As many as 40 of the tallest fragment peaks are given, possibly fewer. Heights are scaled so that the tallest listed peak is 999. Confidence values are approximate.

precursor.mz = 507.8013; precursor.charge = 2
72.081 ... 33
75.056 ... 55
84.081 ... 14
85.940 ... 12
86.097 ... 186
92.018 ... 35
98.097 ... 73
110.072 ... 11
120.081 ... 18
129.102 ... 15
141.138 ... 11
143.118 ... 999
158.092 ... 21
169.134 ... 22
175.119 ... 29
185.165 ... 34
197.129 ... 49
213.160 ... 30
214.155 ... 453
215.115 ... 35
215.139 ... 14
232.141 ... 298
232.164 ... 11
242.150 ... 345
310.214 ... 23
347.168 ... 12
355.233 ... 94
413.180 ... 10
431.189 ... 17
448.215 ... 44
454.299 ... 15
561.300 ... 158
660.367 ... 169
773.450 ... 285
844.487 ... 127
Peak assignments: y1 +R (175.12), y2 +G (232.14), y3 +D (347.17), y4 +T (448.22), y5 +I (561.30), y6 +V (660.37), y7 +L (773.45), y8 +A (844.49), b2 +[Carbamidomethyl]-IA (242.15), b3 +L (355.23), b4 +V (454.30), y1-NH3 (158.09), y2-NH3 (215.12), y4-NH3 (431.19), a1 (143.12), a2 (214.16), int(LV-CO) (185.17), int(IT-H2O) (197.13), int(LV) (213.16), int(IT) (215.14), V immonium (72.08), L/I immonium (86.10)
Call: [Carbamidomethyl]-IALVITDGR [fairly high]
Formula: C44H79N13O14; Precursor mass error: +1.1 ppm; Matched intensity: 92%; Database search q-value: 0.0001; Measured neutral mass: 1013.588 Da; Stretches of unproven order: none

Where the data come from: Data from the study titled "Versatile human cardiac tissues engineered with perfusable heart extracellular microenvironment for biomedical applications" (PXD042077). The sample derives from Sus scrofa domesticus. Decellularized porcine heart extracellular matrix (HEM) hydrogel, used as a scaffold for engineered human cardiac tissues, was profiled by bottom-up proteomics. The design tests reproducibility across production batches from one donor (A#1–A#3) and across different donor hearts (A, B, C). Sample details: material: decellularized heart extracellular matrix hydrogel. Enzymatic digestion was performed using trypsin. Mass spectrometer Q Exactive HF, fragmentation HCD.